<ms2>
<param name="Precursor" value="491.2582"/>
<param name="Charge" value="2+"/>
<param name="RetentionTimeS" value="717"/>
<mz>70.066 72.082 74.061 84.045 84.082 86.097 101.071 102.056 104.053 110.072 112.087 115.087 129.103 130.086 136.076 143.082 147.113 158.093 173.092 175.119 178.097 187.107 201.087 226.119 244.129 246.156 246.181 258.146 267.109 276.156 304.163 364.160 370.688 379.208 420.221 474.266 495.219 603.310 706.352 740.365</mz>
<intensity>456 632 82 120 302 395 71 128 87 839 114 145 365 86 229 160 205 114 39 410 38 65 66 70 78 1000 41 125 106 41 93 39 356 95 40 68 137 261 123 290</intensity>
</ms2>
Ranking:
- AAVHELDAR	toss-up, 45%
- AAVHEIDAR	toss-up, 45%
- QLHEAVER	long shot, 5%
Marked peaks (top candidate):
* 175.12 = y1 +R
* 246.16 = y2 +A
* 474.27 = y4 +LD
* 603.31 = y5 +E
* 740.37 = y6 +H
* 370.69 = y6++
* 420.22 = y7++ +V
* 143.08 = b2 +AA
* 379.21 = b4 +VH
* 158.09 = y1-NH3
* 115.09 = a2
* 267.11 = int HE
* 495.22 = int HELD
* 72.08 = imm V
* 84.05 = imm E-H2O
* 86.10 = imm L/I
* 102.06 = imm E
* 110.07 = imm H
* 112.09 = imm R-NH3

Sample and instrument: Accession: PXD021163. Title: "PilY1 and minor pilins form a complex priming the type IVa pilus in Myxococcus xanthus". The sample analysed here came from Myxococcus xanthus DK 1622. Sample conditions: strain: DK1622 derivative. Protein cleavage by trypsin. Acquisition was done on Q Exactive.